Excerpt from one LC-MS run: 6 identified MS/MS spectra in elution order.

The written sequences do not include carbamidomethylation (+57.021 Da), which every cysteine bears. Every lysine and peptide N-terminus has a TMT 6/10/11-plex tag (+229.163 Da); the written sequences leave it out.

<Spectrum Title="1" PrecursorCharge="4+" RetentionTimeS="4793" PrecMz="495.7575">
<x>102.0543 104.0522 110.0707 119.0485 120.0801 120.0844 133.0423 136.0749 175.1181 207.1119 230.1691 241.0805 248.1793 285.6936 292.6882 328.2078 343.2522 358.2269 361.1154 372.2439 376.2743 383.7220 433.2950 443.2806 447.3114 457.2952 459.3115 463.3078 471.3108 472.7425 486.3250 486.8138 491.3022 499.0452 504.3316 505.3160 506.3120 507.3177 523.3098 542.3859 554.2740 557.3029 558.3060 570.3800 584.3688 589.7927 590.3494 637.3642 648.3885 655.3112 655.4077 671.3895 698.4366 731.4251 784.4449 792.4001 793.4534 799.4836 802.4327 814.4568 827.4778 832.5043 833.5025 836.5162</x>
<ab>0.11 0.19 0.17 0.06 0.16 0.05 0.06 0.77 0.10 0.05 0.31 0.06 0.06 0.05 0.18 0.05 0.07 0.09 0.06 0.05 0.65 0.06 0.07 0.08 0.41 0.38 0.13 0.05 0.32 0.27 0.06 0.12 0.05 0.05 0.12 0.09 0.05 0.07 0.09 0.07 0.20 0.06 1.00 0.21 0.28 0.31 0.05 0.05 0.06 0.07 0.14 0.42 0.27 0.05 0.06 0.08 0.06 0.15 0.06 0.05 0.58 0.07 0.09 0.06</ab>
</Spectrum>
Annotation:
  558.3060 b4
  136.0749 Imm-Y
  376.2743 y1
  671.3895 b5
  447.3114 y2
  589.7927 y8++
  230.1691 whole tag
  584.3688 y3
  472.7425 y6++
  554.2740 y7++
  104.0522 Imm-M
  292.6882 y3++
  110.0707 Imm-H
  655.4077 y4
  102.0543 Imm-E
  443.2806 b3
  655.3112 y9++
  361.1154 internal CEA
  784.4449 y5
  383.7220 y5-H2O++
  802.4327 b6
  133.0423 Imm-C(cam)
  372.2439 b2
  328.2078 y4++
Peptide call: AAADLMAYCEAHAK 0.99
Error: -0.1 ppm
Share of listed intensity explained: 58%

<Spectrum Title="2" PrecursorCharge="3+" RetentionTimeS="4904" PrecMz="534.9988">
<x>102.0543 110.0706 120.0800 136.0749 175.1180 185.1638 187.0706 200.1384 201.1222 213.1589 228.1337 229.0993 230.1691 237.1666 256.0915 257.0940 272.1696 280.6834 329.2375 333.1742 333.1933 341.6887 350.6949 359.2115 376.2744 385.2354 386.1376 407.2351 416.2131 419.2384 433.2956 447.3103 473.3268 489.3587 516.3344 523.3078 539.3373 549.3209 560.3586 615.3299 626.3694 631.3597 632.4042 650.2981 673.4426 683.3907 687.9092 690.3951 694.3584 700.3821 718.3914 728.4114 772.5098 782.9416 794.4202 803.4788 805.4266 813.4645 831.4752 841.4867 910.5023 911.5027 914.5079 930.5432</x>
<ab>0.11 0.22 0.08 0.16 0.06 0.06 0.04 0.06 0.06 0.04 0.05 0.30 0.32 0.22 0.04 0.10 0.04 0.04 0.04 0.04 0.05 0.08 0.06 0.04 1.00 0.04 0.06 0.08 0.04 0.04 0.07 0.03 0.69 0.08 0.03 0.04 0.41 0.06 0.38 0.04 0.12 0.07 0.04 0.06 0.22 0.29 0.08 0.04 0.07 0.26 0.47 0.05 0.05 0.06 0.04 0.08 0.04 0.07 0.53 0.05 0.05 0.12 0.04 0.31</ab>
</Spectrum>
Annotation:
  376.2744 y1
  473.3268 y2
  831.4752 b6
  718.3914 b5
  560.3586 y3
  230.1691 whole tag
  930.5432 b7
  700.3821 b5-H2O
  673.4426 y4
  237.1666 y2++
  803.4788 a6
  631.3597 b4
  813.4645 b6-H2O
  201.1222 internal SI
  185.1638 internal IV-CO
  772.5098 y5
  690.3951 a5
  280.6834 y3++
  329.2375 b1
  272.1696 y3-NH3++
  213.1589 internal IV
  516.3344 a3
Peptide call: VTNSSIVISPK 0.99
Error: -0.8 ppm
Share of listed intensity explained: 58%

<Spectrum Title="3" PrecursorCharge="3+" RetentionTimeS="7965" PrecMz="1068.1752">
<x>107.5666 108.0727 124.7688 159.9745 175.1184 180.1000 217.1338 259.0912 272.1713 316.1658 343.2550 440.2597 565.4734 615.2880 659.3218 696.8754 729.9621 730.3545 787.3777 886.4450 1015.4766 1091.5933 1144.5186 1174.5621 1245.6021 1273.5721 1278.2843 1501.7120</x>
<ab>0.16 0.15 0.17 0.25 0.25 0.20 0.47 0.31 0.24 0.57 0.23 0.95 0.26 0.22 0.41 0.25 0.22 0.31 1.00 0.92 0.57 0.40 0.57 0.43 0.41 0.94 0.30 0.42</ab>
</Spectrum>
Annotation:
  787.3777 b6
  440.2597 y4
  1273.5721 b10
  886.4450 b7
  316.1658 internal PFA
  1501.7120 y14
  659.3218 b4
  259.0912 internal EE
  730.3545 b5
  175.1184 y1
  272.1713 y2
Peptide call: DQGEAGVEEEPFALGAEASNFQQEPAPR 0.90
Error: -0.5 ppm
Share of listed intensity explained: 55%

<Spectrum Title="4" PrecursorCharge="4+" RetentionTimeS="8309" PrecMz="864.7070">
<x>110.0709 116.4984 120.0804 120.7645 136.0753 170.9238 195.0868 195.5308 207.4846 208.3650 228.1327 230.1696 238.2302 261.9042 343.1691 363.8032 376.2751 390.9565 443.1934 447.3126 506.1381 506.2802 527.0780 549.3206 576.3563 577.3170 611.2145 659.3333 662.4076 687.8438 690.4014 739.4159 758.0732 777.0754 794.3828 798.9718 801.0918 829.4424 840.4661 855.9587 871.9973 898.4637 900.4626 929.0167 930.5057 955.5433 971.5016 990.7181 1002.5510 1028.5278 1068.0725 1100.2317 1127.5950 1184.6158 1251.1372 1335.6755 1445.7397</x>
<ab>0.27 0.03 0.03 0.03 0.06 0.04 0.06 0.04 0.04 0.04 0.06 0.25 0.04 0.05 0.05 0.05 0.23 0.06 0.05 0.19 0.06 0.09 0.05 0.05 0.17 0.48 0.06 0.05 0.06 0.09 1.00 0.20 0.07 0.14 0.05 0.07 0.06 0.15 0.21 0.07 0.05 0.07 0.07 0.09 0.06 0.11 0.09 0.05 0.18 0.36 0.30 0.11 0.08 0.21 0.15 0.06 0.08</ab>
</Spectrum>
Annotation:
  690.4014 b4
  577.3170 b3
  1028.5278 y7
  1068.0725 b15++
  110.0709 Imm-H
  230.1696 whole tag
  376.2751 y1
  840.4661 y5
  1184.6158 y9
  739.4159 y4
  447.3126 y2
  1002.5510 b14++
  576.3563 y3
  1251.1372 y18++
  777.0754 b17+++
  955.5433 b7
  971.5016 y6
  506.2802 b2
  929.0167 b13++
  1127.5950 y8
  758.0732 b16+++
  195.0868 internal HG
  136.0753 Imm-Y
  662.4076 a4
  871.9973 b12++
  549.3206 a3
  120.0804 Imm-F
Peptide call: EFALPPAPGKEFNFMHGVGMTYEAK 0.99
Error: -1.1 ppm
Share of listed intensity explained: 74%

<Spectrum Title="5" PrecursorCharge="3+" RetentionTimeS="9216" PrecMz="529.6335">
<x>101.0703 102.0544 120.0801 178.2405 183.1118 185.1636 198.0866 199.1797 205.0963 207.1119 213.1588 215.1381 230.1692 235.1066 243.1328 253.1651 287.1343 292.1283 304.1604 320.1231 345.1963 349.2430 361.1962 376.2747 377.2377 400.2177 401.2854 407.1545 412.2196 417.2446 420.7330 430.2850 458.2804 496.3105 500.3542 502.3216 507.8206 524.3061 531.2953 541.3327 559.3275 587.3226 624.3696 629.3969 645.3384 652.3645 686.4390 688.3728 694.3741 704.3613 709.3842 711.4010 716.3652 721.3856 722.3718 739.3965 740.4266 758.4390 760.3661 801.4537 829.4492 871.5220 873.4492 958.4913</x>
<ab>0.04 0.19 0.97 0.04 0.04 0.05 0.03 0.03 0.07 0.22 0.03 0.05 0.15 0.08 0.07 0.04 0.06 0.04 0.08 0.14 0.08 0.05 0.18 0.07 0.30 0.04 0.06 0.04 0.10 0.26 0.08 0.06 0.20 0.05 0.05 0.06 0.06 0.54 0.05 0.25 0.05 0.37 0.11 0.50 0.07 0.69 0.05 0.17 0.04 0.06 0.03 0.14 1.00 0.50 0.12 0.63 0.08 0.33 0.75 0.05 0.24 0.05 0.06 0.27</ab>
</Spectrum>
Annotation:
  716.3652 b4
  629.3969 y5
  587.3226 b3
  758.4390 y6
  958.4913 b6
  417.2446 y3
  829.4492 b5
  458.2804 b2
  102.0544 Imm-E
  688.3728 a4
  230.1692 whole tag
  304.1604 y2
  345.1963 b1
  740.4266 y6-H2O
  287.1343 y2-NH3
  430.2850 a2
  559.3275 a3
  801.4537 a5
  871.5220 y7
  400.2177 y3-NH3
Peptide call: DLEELEVILRE 0.99
Error: +1.3 ppm
Share of listed intensity explained: 37%

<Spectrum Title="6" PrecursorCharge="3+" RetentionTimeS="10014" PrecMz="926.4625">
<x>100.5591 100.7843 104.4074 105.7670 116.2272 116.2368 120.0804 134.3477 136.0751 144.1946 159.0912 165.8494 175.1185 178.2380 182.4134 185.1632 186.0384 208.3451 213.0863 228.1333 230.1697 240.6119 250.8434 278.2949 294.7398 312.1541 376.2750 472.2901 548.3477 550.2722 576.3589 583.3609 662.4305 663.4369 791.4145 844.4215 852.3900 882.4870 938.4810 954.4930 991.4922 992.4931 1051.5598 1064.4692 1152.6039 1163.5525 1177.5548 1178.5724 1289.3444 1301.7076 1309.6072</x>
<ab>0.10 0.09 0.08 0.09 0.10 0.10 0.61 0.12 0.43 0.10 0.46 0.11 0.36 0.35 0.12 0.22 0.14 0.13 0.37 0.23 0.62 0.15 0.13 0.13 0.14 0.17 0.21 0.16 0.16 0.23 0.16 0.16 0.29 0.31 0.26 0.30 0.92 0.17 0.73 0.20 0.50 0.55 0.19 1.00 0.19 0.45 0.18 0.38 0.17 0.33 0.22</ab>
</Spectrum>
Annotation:
  1064.4692 b8
  852.3900 b6
  938.4810 y7
  230.1697 whole tag
  120.0804 Imm-F
  136.0751 Imm-Y
  175.1185 y1
  791.4145 y6
  550.2722 y4
  954.4930 y16-H2O++
  1152.6039 y9
  1051.5598 y8
  312.1541 internal PDV
Peptide call: YSAEGDPDVLAYDTIFQIFNNR 0.90
Error: +3.9 ppm
Share of listed intensity explained: 42%

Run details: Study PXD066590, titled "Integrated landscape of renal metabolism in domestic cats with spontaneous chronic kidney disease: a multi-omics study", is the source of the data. The sample material stems from Felis catus. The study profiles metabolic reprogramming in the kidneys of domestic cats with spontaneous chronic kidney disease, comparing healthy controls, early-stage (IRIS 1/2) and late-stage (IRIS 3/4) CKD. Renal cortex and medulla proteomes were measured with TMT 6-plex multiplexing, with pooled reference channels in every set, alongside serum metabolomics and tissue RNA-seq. Sample details: material: kidney cortex. For digestion, trypsin was used. The experiment used Orbitrap Fusion Lumos as its mass spectrometer.